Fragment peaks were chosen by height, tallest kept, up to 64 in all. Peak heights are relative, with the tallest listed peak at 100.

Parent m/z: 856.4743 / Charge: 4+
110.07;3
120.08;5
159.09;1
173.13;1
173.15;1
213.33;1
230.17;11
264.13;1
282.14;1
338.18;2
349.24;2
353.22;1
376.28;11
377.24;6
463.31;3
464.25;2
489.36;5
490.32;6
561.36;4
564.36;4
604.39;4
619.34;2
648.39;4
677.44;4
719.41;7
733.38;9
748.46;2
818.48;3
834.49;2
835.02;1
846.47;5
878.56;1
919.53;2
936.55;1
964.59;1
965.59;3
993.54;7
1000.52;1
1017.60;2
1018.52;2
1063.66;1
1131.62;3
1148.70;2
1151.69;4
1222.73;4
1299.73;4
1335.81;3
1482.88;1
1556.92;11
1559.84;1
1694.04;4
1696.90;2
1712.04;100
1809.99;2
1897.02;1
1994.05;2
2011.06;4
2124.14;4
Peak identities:
ion	m/z
Imm-H	110.07
Imm-F	120.08
intact tag	230.17
internal PPS-H2O	264.13
internal PPS	282.14
internal HLS	338.18
y1	376.28
y2	489.36
y3	604.39
b3	619.34
y4	719.41
b4	733.38
y5	818.48
b5	846.47
y6	919.53
b6	993.54
y10	1299.73
b12	1559.84
b13	1696.90
b14	1809.99
b15	1897.02
b16	2011.06
b17	2124.14
Match: (tmt)-NFQNIFPPSATLHLSNIPPSVTVDDLK(tmt) - almost certain
Mods: a TMT 6/10/11-plex tag on the N-terminus and a TMT 6/10/11-plex tag on K27
Formula: C151[13C]8H250N36[15N]2O45
Monoisotopic mass: 3421.8651 Da
Precursor error: +0.9 ppm
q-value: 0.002
Organism: Homo sapiens
Measured neutral mass: 3421.868 Da

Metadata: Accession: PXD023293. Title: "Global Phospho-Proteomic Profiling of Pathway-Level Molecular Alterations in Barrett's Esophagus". Sample source (organism): Homo sapiens. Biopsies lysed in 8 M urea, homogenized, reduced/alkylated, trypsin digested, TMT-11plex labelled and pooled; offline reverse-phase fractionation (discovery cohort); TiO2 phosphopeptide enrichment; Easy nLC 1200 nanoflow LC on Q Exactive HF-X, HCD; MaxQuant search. Sample details: material: esophageal biopsy; multiplexed: Barrett's esophagus, paired adjacent normal and non-Barrett's control biopsies. Proteins were digested with trypsin. The measurements were made on Q Exactive HF-X. Where isotope peaks gave a fragment's charge, it was converted to its singly charged m/z.